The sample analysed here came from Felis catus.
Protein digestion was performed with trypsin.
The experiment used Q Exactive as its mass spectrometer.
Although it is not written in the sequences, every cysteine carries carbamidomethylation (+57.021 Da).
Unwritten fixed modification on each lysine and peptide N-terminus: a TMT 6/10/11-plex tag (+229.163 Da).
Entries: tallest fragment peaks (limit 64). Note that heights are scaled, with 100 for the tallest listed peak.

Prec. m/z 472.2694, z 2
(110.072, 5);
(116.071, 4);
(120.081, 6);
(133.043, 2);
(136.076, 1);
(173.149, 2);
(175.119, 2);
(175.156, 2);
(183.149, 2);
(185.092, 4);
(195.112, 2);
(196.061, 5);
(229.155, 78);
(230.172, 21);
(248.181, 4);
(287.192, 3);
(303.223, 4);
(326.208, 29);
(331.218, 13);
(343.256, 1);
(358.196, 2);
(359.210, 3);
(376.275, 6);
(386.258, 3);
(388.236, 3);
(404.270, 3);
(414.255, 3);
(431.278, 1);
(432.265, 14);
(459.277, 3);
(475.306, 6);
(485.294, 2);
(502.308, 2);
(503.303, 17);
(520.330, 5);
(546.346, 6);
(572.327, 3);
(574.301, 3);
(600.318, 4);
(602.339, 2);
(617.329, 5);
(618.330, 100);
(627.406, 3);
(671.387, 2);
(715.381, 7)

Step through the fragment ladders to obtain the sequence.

The neutral mass calculated from the precursor m/z 472.2694 and charge 2+ is 942.524 Da.

For the b series, read from the N-terminus and start from a proton (1.007):
b1 331.218: +330.211 = T with the terminal +229.16
b2 432.265: +101.047 = T
b3 503.303: +71.038 = A
b4 618.330: +115.027 = D
b5 715.381: +97.051 = P
Subtract the last b ion from the whole peptide (MH+, less water): 210.14 = maybe L/I + P; order not shown

These singly charged ions give only part of the sequence: TTADP(210.14 Da).

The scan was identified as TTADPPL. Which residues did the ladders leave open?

The gap of 210.14 is PL, calculated 210.137.
Its calculated mass is 942.523 Da, and the precursor gives 942.524.

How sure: 0.95
Fragment assignments: [(195.112, "int PP"), (229.155, "y2"), (230.172, "cleaved tag"), (303.223, "a1"), (326.208, "y3"), (331.218, "b1"), (404.270, "a2"), (414.255, "b2-H2O"), (432.265, "b2"), (475.306, "a3"), (485.294, "b3-H2O"), (503.303, "b3"), (600.318, "b4-H2O"), (618.330, "b4"), (715.381, "b5")]